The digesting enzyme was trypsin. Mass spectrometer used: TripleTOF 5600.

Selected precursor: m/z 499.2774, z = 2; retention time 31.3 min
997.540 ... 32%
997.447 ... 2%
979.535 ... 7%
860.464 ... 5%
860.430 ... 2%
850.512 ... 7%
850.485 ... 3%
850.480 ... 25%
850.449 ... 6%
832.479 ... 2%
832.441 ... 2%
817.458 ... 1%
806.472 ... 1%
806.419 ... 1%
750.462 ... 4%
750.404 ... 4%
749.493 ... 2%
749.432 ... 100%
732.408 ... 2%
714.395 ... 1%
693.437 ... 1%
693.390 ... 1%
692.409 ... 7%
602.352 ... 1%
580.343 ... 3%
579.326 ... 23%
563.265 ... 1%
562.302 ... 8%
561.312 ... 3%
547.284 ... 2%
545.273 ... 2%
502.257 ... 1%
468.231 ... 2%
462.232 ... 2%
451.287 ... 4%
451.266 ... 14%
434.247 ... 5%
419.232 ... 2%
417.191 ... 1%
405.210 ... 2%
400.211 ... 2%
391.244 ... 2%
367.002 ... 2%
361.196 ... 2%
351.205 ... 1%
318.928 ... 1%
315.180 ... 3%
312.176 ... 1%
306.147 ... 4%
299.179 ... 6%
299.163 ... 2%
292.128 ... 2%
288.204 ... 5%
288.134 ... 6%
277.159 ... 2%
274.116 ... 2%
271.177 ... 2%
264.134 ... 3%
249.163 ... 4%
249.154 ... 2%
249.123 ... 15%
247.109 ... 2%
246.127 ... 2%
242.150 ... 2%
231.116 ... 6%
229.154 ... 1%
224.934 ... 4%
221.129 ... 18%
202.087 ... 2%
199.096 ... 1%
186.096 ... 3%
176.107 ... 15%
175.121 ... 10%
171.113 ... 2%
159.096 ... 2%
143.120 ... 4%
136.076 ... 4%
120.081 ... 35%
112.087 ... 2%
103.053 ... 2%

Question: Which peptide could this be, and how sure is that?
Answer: FTGLQYLR
ID confidence: confident, 99%

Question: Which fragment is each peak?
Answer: 112.09: imm. R-NH3, 120.08: imm. F, 136.08: imm. Y, 171.11: internal-GL, 175.12: y1, 221.13: a2, 231.12: b2-H2O, 242.15: internal-LQ, 249.12: b2, 264.13: internal-QY-CO, 271.18: y2-NH3, 288.13: b3-H2O, 288.20: y2, 292.13: internal-QY, 306.15: b3, 419.23: b4, 434.25: y3-NH3, 451.27: y3, 462.23: internal-GLQY, 547.28: b5, 561.31: y4-H2O, 562.30: y4-NH3, 579.33: y4, 692.41: y5, 732.41: y6-NH3, 749.43: y6, 806.42: b7-NH3, 832.48: y7-H2O, 850.48: y7

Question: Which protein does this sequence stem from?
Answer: Lumican (Lum, P51885), residues 228 to 235.